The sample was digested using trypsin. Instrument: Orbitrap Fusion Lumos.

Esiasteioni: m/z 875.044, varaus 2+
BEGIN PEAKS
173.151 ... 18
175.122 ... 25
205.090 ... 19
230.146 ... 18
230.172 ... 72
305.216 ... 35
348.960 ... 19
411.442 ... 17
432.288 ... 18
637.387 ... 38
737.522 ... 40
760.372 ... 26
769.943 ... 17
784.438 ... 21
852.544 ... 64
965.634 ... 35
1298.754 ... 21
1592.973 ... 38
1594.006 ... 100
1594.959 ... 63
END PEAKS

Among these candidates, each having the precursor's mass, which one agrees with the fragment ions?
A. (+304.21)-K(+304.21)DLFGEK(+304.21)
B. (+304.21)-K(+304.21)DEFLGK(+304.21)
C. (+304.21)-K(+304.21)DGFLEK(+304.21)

The answer is A. Matched b and y ions per candidate: 6 for A, 3 for B and 3 for C.

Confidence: 95%
Peak identities:
852.544: b2
737.522: b1
637.387: y3
305.216: cleaved tag
965.634: b3
784.438: y4
1298.754: b6